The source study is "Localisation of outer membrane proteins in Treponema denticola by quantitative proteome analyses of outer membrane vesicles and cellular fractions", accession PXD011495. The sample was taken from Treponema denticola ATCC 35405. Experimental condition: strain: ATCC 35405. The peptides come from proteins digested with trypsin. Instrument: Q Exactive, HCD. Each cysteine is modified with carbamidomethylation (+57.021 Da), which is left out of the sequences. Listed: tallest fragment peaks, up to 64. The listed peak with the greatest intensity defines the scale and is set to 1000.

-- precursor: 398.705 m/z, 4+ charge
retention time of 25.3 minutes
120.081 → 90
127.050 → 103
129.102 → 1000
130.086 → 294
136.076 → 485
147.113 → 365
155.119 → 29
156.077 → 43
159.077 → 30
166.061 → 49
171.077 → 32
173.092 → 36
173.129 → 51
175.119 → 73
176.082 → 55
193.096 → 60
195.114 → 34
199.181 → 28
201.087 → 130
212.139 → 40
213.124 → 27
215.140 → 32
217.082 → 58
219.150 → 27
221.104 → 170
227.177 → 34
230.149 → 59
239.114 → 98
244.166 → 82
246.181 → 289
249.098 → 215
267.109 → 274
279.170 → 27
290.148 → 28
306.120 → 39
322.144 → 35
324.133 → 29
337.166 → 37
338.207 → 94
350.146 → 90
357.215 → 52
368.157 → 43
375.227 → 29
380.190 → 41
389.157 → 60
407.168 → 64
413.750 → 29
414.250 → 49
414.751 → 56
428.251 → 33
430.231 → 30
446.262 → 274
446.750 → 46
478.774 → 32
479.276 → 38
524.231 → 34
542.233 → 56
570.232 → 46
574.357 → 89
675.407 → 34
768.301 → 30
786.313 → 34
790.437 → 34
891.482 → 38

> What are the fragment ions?
147.113  y1 +K
246.181  y2 +V
375.227  y3 +E
446.262  y4 +A
574.357  y5 +K
675.407  y6 +T
338.207  y6^2
790.437  y7 +D
891.482  y8 +T
380.190  b3 +IEH
129.102  y1-H2O
130.086  y1-NH3
357.215  y3-H2O
428.251  y4-H2O
279.170  y5-NH3^2
215.140  a2
350.146  int. EHT-H2O
368.157  int. EHT
430.231  int. TKAE
136.076  imm(Y)

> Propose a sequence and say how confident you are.
IEHTGYTDTKAEVK [secure, 99%]

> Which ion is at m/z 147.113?
The ion y1 gives the peak at m/z 147.113; it corresponds to the last residue (K), charge 1+.